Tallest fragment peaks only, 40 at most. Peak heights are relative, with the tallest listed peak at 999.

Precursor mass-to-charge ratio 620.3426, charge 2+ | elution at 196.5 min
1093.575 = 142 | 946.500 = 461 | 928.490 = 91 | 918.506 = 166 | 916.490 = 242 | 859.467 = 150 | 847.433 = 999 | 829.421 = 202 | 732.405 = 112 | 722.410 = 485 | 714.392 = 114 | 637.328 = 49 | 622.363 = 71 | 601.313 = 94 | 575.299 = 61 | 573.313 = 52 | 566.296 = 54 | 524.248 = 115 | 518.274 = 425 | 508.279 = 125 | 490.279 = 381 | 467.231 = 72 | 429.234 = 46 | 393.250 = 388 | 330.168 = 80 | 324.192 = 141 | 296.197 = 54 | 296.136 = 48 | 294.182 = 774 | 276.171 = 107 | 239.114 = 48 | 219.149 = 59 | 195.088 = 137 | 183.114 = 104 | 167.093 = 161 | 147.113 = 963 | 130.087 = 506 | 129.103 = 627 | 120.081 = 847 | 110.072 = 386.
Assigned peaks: 110.072 is imm H; 120.081 is imm F; 129.103 is y1-H2O; 130.087 is y1-NH3; 147.113 is y1; 167.093 is internal GH-CO; 183.114 is a2; 195.088 is internal GH; 239.114 is internal HT; 276.171 is y2-H2O; 294.182 is y2; 296.136 is internal GHT; 296.197 is a3; 324.192 is b3; 330.168 is internal TLD; 393.250 is y3; 429.234 is internal TLDV; 490.279 is a5; 508.279 is y4; 518.274 is b5; 601.313 is b6-H2O; 714.392 is b7-H2O; 722.410 is y6; 732.405 is b7; 829.421 is b8-H2O; 847.433 is b8; 859.467 is y7; 916.490 is y8; 918.506 is a9; 928.490 is b9-H2O; 946.500 is b9; 1093.575 is b10
Sequence: [Gln->pyro-Glu]-QVLGHTLDVFK, confident
PTMs: cyclisation to pyroglutamate on the N-terminus; Calculated mass: 1238.6659 Da; Matched intensity: 95%; Bonds covered: 7 of 10; Protein match: DNA topoisomerase 3-beta-1 (TOP3B, O95985); Species: Homo sapiens

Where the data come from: The sample was sourced from Homo sapiens. Conditions of this sample: strain: HEK293T; material: cells; method: Q Exactive, data-dependent MS/MS. The digesting enzyme was trypsin. The fragments were produced by HCD.